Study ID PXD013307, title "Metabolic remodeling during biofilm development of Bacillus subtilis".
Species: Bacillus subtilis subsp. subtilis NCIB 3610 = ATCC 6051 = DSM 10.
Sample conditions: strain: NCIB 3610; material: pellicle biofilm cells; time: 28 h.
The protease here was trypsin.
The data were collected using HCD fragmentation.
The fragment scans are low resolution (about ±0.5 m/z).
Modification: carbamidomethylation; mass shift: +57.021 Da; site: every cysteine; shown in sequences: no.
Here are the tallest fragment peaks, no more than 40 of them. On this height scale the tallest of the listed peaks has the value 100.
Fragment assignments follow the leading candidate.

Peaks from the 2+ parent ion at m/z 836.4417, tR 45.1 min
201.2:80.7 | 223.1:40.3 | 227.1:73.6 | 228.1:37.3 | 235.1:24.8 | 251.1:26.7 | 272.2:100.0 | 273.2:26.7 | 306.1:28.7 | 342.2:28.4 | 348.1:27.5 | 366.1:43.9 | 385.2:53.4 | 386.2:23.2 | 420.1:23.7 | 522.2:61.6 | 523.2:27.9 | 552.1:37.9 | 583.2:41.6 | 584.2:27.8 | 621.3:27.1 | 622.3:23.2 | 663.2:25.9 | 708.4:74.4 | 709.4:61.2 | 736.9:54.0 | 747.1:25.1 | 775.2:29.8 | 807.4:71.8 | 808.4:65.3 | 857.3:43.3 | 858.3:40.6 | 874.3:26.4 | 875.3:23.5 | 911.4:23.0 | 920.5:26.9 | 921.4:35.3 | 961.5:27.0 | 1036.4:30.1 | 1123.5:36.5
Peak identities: 272.2 = y2+ | 385.2 = y3+ | 522.2 = y4+ | 621.3 = y5+ | 708.4 = y6+ | 807.4 = y7+ | 920.5 = y8+ | 663.2 = y12++ | 736.9 = y13++ | 201.2 = b2+ | 348.1 = b3+ | 523.2 = y4+ M+1
Ranked matches:
1) TVFSDSDIVSVHLPR [99%]
Modifications: none
Formula: C74H118N20O24
Explained intensity: 39%
Cleavages seen: 9 of 14
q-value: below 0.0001
Taxon: Bacillus subtilis
Precursor neutral mass: 1670.869 Da